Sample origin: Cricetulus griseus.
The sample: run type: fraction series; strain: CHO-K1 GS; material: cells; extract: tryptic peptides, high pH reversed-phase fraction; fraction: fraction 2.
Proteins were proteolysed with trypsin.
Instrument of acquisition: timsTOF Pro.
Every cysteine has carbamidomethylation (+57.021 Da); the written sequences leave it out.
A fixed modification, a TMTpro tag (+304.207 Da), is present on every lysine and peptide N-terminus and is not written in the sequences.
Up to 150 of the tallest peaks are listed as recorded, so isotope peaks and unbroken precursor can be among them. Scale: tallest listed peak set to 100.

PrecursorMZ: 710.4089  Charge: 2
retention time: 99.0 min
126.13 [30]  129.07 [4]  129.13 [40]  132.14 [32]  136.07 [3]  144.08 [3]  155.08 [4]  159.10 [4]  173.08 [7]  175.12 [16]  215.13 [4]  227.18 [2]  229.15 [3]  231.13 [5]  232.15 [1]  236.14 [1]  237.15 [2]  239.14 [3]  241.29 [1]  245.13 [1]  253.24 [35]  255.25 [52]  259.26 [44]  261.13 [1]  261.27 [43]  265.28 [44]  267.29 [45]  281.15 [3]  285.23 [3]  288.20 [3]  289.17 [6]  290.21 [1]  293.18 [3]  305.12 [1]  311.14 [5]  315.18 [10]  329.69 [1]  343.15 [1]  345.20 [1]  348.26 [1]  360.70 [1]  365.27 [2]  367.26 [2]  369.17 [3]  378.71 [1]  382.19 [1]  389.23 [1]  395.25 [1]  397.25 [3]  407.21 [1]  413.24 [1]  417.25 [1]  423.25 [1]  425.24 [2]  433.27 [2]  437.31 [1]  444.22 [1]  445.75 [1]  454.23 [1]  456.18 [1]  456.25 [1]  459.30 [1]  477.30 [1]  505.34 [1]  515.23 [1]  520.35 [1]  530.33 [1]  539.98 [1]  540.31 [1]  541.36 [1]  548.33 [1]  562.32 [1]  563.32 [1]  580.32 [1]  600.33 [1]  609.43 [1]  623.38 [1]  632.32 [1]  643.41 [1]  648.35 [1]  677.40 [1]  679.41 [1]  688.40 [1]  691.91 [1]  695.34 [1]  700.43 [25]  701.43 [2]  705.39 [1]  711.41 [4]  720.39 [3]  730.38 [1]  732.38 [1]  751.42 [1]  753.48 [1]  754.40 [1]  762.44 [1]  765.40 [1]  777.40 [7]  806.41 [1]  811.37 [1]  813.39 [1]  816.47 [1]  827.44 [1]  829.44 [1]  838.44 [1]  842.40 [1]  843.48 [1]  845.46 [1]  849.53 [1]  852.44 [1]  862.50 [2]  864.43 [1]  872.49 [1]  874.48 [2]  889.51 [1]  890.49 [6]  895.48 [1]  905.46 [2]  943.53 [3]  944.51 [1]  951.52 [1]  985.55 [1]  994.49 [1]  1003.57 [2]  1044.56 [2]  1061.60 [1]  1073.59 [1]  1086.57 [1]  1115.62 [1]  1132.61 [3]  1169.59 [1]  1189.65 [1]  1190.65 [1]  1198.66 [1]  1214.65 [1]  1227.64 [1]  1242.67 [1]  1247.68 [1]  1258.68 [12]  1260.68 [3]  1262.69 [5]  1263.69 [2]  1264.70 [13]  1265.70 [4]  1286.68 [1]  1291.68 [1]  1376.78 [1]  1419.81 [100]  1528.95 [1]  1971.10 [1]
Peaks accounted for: 175.12 [y_1 +R], 288.20 [y_2 +L], 417.25 [y_3 +E], 530.33 [y_4 +I], 643.41 [y_5 +L], 700.43 [y_6 +G], 872.49 [y_8 +GD], 943.53 [y_9 +A], 1044.56 [y_10 +T], 477.30 [b_2 +AT], 548.33 [b_3 +A], 720.39 [b_5 +GD], 777.40 [b_6 +G], 890.49 [b_7 +L], 1003.57 [b_8 +I], 1132.61 [b_9 +E], 985.55 [b_8-H2O], 348.26 [a_1], 520.35 [a_3], 862.50 [a_7], 1419.81 [p], 126.13 [tag reporter], 129.13 [tag reporter], 132.14 [tag reporter], 701.43 [y_6 isotope]
Peptide matches:
1. ATAGDGLIELR	good
Modifications: only the fixed ones
Theoretical neutral mass: 1418.8054 Da
Mass error: -1.5 ppm
Intensity explained: 38%
Bond coverage: 9 of 10
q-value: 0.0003
Taxon: Cricetulus griseus
Order not shown by the fragments: G4-D5